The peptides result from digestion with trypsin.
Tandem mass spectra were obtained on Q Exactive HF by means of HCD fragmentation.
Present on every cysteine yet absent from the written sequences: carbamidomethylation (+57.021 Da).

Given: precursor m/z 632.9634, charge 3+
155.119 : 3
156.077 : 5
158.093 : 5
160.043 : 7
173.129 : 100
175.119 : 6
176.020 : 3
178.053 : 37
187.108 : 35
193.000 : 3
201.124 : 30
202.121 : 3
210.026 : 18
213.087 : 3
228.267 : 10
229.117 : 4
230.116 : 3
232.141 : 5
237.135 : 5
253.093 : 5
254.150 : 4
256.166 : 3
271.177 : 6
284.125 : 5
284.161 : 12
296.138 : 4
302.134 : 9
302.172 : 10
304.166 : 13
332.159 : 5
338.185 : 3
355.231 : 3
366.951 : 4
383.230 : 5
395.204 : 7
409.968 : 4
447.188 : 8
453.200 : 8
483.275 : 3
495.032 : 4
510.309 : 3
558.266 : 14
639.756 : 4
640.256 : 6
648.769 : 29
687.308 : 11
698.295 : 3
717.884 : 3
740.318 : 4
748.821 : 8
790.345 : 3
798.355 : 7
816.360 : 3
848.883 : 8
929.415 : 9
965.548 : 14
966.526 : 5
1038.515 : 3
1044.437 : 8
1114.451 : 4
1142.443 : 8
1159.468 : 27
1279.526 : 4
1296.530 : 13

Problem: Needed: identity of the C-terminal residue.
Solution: Arginine (R)

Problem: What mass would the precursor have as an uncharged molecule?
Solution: 1895.868 Da, i.e. (m/z − 1.00728) × 3.

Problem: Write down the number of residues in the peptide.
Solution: Residue count: 16.

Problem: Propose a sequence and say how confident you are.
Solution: SLTVTVHN[Deamidated]DNQEYYGR
Match probability: 0.98

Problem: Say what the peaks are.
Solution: 175.119 (y1), 232.141 (y2), 395.204 (y3), 558.266 (y4), 687.308 (y5), 929.415 (y7), 1044.437 (y8), 1159.468 (y9), 1296.530 (y10), 648.769 (y10^2), 698.295 (y11^2), 748.821 (y12^2), 798.355 (y13^2), 848.883 (y14^2), 201.124 (b2), 302.172 (b3), 158.093 (y1-NH3), 1142.443 (y9-NH3), 639.756 (y10-H2O^2), 640.256 (y10-NH3^2), 740.318 (y12-NH3^2), 284.161 (b3-H2O), 383.230 (b4-H2O), 173.129 (a2), 237.135 (int. VH), 253.093 (int. HN[Deamidated]), 338.185 (int. TVH)

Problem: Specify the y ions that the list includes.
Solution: y1, y2, y3, y4, y5, y7, y8, y9, y10, y11, y12, y13 and y14.

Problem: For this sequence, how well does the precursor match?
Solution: Against the calculated m/z of 632.9623, the error is +1.8 ppm.